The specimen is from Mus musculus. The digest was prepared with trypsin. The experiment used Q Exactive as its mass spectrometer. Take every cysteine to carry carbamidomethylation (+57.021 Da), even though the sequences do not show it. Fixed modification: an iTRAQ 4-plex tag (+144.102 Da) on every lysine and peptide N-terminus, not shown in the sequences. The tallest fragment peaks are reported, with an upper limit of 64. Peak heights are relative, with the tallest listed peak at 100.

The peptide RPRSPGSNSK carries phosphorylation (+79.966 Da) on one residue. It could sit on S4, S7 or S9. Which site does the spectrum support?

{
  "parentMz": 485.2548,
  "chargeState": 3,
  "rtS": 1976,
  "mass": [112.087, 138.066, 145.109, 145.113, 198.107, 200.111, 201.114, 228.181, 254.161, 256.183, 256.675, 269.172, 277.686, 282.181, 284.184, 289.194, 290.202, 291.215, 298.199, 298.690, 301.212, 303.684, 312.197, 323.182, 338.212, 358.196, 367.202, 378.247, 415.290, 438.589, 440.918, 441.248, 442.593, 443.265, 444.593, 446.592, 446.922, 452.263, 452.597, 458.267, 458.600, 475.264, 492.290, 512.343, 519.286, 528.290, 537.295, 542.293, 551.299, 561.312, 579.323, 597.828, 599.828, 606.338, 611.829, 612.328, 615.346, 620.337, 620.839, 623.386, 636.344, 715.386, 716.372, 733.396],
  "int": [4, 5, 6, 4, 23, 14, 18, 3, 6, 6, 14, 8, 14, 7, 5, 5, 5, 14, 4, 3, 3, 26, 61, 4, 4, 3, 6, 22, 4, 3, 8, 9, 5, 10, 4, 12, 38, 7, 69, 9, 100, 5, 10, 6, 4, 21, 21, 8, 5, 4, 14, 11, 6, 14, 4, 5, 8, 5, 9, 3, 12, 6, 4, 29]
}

For y4 at 579.323, y5 at 636.344 and y6 at 733.396, S4 gives a match and placement on S7 gives none. The observation of y2 at 378.247, y4 at 579.323 and y6 at 733.396 is consistent with S4 and inconsistent with S9. Modified at S4: RPRS(+79.97)PGSNSK.

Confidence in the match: 99%
Ions assigned:
112.087 → imm. R-NH3
145.109 → tag ion
269.172 → b3-NH3²⁺
277.686 → b3²⁺
291.215 → y1
301.212 → b1
312.197 → b4-H3PO4²⁺
358.196 → y6-H2O²⁺
367.202 → y6²⁺
378.247 → y2
452.597 → precursor-H3PO4³⁺
475.264 → y3-NH3
492.290 → y3
528.290 → y9-H3PO4²⁺
561.312 → y4-H2O
579.323 → y4
623.386 → b4-H3PO4
636.344 → y5
715.386 → y6-H2O
716.372 → y6-NH3
733.396 → y6